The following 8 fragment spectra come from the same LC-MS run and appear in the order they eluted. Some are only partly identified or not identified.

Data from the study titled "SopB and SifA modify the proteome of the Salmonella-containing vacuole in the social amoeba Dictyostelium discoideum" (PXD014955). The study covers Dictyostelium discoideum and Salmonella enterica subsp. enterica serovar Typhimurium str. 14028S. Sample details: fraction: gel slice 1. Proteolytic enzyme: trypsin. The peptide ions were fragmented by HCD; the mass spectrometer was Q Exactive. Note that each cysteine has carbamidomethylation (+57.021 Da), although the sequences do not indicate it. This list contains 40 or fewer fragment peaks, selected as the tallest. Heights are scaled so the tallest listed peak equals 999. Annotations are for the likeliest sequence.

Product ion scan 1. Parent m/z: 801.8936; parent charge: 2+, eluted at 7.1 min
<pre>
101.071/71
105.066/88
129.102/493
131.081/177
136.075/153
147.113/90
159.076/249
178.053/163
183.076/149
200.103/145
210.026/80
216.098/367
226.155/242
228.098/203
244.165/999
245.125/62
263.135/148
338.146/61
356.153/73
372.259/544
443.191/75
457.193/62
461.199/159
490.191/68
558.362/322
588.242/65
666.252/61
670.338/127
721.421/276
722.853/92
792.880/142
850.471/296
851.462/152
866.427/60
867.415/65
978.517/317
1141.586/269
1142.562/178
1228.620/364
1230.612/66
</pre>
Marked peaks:
y1 +K: 147.113
y2 +P: 244.165
y3 +K: 372.259
y5 +SV: 558.362
y6 +Y: 721.421
y7 +E: 850.471
y8 +Q: 978.517
y9 +Y: 1141.586
y10 +S: 1228.620
b2 +GT: 159.076
b5 +SQS: 461.199
y1-18: 129.102
y2-18: 226.155
y11-17^2+: 670.338
b3-18: 228.098
b4-18: 356.153
b5-18: 443.191
a2: 131.081
precursor-17^2+: 792.880
internal SQ: 216.098
immonium Q: 101.071
immonium Y: 136.075
Call: GTSQSYQEYSVKPK as its M+1 isotope
Reliability: secure
Matched intensity: 77%
Cleavages seen: 10 of 13
Observed mass: 1601.773 Da (M+1 peak)

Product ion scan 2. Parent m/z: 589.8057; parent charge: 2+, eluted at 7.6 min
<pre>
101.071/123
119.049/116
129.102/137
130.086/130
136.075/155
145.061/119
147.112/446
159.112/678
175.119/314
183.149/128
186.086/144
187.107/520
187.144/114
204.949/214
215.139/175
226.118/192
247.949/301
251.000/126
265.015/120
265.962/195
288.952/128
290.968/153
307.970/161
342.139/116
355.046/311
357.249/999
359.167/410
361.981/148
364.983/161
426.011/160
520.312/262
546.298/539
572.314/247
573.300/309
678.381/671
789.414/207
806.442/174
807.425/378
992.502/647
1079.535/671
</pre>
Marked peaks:
y1 +K: 147.112
y3 +PI: 357.249
y4 +Y: 520.312
y6 +GT: 678.381
y7 +Q[Deamidated]: 807.425
y9 +GQ: 992.502
y10 +S: 1079.535
b2 +VS: 187.107
y1-18: 129.102
y1-17: 130.086
y7-18: 789.414
b3-18: 226.118
a2: 159.112
internal SG: 145.061
internal GQ: 186.086
immonium Q: 101.071
immonium Y: 136.075
Call: VSGQQ[Deamidated]GTYPIK
Reliability: uncertain
Lower-ranked matches: VSGQ[Deamidated]QGTYPIK (uncertain)
Observed mass: 1177.597 Da

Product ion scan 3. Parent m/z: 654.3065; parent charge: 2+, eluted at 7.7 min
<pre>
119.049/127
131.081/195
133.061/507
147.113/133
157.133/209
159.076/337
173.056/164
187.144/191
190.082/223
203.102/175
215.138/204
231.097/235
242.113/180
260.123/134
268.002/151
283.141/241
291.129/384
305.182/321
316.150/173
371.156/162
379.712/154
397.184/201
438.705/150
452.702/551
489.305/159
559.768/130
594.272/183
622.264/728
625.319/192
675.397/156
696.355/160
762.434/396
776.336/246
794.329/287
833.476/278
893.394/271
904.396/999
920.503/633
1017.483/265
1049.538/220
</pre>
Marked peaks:
y8: 794.329
y9 +V: 893.394
b3 +ISD: 316.150
Call: ISDVVS[Formyl]SSDASGR
Reliability: outside chance
Lower-ranked matches: ISDVVSS[Formyl]SDASGR (outside chance); ISDVVSSS[Formyl]DASGR (outside chance); ISDVVSSSDAS[Formyl]GR (outside chance)
Observed mass: 1306.598 Da

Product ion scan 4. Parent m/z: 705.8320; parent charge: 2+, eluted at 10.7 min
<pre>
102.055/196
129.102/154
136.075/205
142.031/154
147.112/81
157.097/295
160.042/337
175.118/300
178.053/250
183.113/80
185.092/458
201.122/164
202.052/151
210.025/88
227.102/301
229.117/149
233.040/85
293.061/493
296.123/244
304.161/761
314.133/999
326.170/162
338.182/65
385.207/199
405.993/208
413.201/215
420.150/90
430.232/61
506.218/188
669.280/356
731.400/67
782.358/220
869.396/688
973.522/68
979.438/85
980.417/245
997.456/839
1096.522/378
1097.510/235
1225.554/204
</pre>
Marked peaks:
y1 +R: 175.118
y2 +E: 304.161
y4 +SD: 506.218
y5 +Y: 669.280
y6 +L: 782.358
y7 +S: 869.396
y8 +Q: 997.456
y9 +V: 1096.522
y10 +E: 1225.554
b2 +SP: 185.092
b3 +E: 314.133
b4 +V: 413.201
y8-18: 979.438
y8-17: 980.417
b3-18: 296.123
a2: 157.097
a4: 385.207
internal SL-18: 183.113
internal SL: 201.122
internal PE: 227.102
internal EV: 229.117
internal PEV: 326.170
immonium E: 102.055
immonium Y: 136.075
Call: SPEVQSLYSDER as its M+1 isotope
Reliability: secure
Matched intensity: 75%
Cleavages seen: 9 of 11
Observed mass: 1409.649 Da (M+1 peak)

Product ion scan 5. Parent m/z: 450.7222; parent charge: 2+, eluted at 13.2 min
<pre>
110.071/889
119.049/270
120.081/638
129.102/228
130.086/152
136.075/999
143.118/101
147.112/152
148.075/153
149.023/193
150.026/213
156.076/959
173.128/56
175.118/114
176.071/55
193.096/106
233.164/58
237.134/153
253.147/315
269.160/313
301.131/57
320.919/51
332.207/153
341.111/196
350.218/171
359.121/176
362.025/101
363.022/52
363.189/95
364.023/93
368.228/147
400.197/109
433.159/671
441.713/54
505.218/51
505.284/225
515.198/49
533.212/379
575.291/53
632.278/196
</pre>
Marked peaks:
y1 +H: 156.076
y2 +I: 269.160
y3 +V: 368.228
y4 +H: 505.284
y4^2+: 253.147
y6^2+ +GY: 363.189
b1 +[Formyl]-F: 176.071
b4 +GYH: 533.212
b5 +V: 632.278
y3-18: 350.218
b4-18: 515.198
a1: 148.075
a4: 505.218
precursor-18^2+: 441.713
internal HV: 237.134
internal YH: 301.131
internal YHV: 400.197
immonium H: 110.071
immonium F: 120.081
immonium Y: 136.075
Call: [Formyl]-FGYHVIH
Reliability: probable
Mass error: +1.0 ppm
Matched intensity: 65%
Cleavages seen: 5 of 6
Observed mass: 899.430 Da

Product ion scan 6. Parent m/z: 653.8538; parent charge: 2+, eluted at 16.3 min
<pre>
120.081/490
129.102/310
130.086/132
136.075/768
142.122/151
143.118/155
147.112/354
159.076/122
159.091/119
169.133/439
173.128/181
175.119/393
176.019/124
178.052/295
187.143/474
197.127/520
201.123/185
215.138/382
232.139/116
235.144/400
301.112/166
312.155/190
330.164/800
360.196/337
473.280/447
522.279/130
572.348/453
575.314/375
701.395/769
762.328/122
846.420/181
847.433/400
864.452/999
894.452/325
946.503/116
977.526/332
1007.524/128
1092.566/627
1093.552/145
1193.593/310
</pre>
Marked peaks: none made
Call: no peptide assigned
Observed mass: 1305.693 Da

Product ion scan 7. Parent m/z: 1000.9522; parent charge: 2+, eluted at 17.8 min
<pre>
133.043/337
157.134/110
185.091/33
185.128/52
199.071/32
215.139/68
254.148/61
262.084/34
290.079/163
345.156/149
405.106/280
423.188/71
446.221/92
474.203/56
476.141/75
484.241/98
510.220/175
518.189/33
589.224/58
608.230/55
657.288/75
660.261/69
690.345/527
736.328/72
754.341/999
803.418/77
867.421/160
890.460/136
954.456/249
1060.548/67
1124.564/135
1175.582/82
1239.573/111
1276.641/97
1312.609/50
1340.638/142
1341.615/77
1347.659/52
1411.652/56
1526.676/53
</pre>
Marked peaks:
y3 +M[Oxidation]EK: 423.188
y4 +S: 510.220
y5 +F: 657.288
y6 +P: 754.341
y7 +L: 867.421
y8 +S: 954.456
y10 +GL: 1124.564
y11 +D: 1239.573
y12 +T: 1340.638
y13 +A: 1411.652
y14 +D: 1526.676
b2 +AL: 185.128
b3 +C: 345.156
b4 +E: 474.203
b5 +D: 589.224
b6 +A: 660.261
y4-64: 446.221
y6-64: 690.345
y6-18: 736.328
y8-64: 890.460
y11-64: 1175.582
y12-64: 1276.641
a2: 157.134
internal CE-28: 262.084
internal CE: 290.079
internal CED: 405.106
internal CEDA: 476.141
internal LCED: 518.189
immonium C(cam): 133.043
Call: ALCEDATDGLSLPFSM[Oxidation]EK as its M+1 isotope
Reliability: secure
Matched intensity: 87%
Cleavages seen: 13 of 17
Observed mass: 1999.890 Da (M+1 peak)

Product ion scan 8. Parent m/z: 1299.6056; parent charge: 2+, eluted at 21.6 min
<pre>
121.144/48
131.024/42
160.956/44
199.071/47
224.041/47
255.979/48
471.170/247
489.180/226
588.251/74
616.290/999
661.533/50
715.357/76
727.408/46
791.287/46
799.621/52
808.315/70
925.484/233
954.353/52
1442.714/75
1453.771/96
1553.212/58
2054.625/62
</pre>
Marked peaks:
y5: 616.290
y6 +V: 715.357
y8 +PL: 925.484
y13: 1442.714
b7: 808.315
b2-18: 199.071
b7-17: 791.287
Call: SENFSNEIFSPFDSAPLVPDQEK as its M+1 isotope
Reliability: uncertain
Observed mass: 2597.197 Da (M+1 peak)